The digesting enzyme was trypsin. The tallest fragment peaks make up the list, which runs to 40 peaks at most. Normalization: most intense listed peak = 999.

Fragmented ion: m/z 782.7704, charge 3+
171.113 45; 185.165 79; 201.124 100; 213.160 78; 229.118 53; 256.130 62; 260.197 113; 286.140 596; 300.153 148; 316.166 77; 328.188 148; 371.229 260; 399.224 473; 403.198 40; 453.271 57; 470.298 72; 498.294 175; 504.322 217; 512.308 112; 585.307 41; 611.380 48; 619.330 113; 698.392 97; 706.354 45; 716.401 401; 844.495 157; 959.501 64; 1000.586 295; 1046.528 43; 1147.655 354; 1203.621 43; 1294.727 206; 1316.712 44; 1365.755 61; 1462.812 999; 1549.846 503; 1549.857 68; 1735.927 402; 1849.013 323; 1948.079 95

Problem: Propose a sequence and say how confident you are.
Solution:
1) VADLVLWSPAFFGVKPN(deam)MIIK (0.98)

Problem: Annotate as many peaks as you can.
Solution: 1462.812 y13; 286.140 b3; 1549.846 y14; 399.224 b4; 1735.927 y15; 716.401 y6; 1147.655 y10; 1849.013 y16; 1000.586 y9; 371.229 a4; 504.322 y4; 1294.727 y11; 498.294 b5; 844.495 y7; 300.153 internal-ADL; 328.188 internal-DLV; 260.197 y2; 201.124 internal-DL-CO; 1948.079 y17; 185.165 internal-LV-CO; 213.160 internal-LV; 316.166 internal-PAF; 470.298 a5; 256.130 internal-SPA; 1365.755 y12; 229.118 internal-DL; 611.380 b6; 171.113 b2; 403.198 internal-SPAF